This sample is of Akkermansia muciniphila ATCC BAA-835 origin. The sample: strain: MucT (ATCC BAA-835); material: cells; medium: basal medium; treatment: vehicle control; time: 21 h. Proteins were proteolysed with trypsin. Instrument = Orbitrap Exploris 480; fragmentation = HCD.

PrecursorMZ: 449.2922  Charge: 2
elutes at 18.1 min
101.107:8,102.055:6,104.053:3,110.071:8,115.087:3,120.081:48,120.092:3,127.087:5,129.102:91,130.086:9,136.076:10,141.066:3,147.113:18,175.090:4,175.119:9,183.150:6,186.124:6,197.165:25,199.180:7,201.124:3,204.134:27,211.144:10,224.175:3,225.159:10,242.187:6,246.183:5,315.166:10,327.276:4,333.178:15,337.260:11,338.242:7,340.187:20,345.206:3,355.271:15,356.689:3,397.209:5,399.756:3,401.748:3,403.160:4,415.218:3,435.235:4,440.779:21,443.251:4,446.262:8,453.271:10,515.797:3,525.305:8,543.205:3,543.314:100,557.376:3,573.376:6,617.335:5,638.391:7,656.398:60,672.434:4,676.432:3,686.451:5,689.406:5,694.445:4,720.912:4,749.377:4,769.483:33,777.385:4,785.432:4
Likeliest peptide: KLLPLEGK (favoured); else KILPLEGK (outside chance)
I/L variants: identical fragment masses.
Peak identities under the best match: 147.11 y1 +K; 204.13 y2 +G; 333.18 y3 +E; 446.26 y4 +L; 543.31 y5 +P; 656.40 y6 +L; 769.48 y7 +L; 242.19 b2 +KL; 355.27 b3 +L; 694.45 b6 +PLE; 129.10 y1-H2O; 130.09 y1-NH3; 186.12 y2-H2O; 315.17 y3-H2O; 525.31 y5-H2O; 638.39 y6-H2O; 224.18 b2-H2O; 225.16 b2-NH3; 337.26 b3-H2O; 338.24 b3-NH3; 676.43 b6-H2O; 101.11 a1; 327.28 a3; 440.78 parent-NH3²⁺; 183.15 int. LP-CO; 211.14 int. LP; 340.19 int. PLE; 397.21 int. PLEG; 453.27 int. LPLE; 102.06 immonium E